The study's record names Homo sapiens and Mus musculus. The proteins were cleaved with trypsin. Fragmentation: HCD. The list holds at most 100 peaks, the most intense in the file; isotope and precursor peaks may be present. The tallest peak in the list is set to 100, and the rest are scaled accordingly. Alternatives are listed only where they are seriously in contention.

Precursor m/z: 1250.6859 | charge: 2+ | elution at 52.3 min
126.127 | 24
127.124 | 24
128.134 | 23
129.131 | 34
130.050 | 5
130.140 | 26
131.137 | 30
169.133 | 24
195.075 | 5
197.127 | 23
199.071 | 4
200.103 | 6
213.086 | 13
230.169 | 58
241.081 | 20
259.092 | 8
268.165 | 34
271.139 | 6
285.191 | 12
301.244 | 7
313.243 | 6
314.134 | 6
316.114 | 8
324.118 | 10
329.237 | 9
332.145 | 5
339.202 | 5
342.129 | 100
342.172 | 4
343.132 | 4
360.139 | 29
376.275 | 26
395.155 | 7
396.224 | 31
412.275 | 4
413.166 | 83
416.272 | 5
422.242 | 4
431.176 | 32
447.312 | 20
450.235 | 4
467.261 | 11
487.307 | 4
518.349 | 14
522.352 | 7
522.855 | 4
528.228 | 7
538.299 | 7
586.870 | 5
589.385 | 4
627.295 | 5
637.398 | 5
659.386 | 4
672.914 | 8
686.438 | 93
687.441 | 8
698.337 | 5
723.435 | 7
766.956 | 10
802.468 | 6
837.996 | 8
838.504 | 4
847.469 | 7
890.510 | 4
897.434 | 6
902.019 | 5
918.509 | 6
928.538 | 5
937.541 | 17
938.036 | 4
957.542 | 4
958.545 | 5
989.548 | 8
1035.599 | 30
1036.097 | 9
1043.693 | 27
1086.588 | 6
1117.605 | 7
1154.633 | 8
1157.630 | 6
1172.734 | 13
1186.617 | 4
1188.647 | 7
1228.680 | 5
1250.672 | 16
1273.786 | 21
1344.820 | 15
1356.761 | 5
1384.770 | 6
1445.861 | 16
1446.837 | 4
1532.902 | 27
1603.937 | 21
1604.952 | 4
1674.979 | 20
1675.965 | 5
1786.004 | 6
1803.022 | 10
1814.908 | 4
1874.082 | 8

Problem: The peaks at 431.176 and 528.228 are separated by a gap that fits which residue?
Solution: Delta = 97.052; match: proline (P) (residue mass 97.053).

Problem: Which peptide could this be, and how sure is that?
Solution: (+42.01)-SETAPVAQAASTATEK(+229.16)PAAAK(+229.16) (high)

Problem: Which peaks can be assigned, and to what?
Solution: 126.127 = reporter ion, 127.124 = reporter ion, 128.134 = reporter ion, 129.131 = reporter ion, 130.140 = reporter ion, 131.137 = reporter ion, 169.133 = int. PV-CO, 197.127 = int. PV, 200.103 = int. AQ, 230.169 = cleaved tag, 241.081 = b2-H2O, 259.092 = b2, 268.165 = int. APV, 271.139 = int. AQA, 332.145 = a3, 339.202 = int. APVA, 342.129 = b3-H2O, 343.132 = b3-H2O 13C, 360.139 = b3, 376.275 = y1, 396.224 = int. PVAQ, 413.166 = b4-H2O, 431.176 = b4, 447.312 = y2, 467.261 = int. PVAQA, 487.307 = int. EK(+229.16), 518.349 = y3, 528.228 = b5, 538.299 = int. PVAQAA, 589.385 = y4, 627.295 = b6, 659.386 = int. ATEK(+229.16), 686.438 = y5, 687.441 = y5 13C, 698.337 = b7, 723.435 = y10++, 766.956 = y11++, 802.468 = y12++, 837.996 = y13++, 838.504 = y13++ 13C, 897.434 = b9, 902.019 = y14++, 928.538 = y15-H2O++, 937.541 = y15++, 938.036 = y15++ 13C, 1035.599 = y17++, 1036.097 = y17++ 13C, 1043.693 = y6, 1172.734 = y7, 1273.786 = y8, 1344.820 = y9, 1445.861 = y10, 1532.902 = y11, 1603.937 = y12, 1604.952 = y12 13C, 1674.979 = y13, 1786.004 = y14-NH3, 1803.022 = y14, 1874.082 = y15

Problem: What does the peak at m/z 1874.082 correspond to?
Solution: mz=1874.082; ion=y15; description=the last 15 residues (AQAASTATEKPAAAK), charge 1+

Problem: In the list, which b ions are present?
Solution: b2, b3, b4, b5, b6, b7 and b9.

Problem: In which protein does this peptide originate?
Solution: Histone H1.1 (H1-1, P43275, Mus musculus), residues 2 to 22.

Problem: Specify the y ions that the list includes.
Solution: y1, y2, y3, y4, y5, y6, y7, y8, y9, y10, y11, y12, y13, y14, y15 and y17.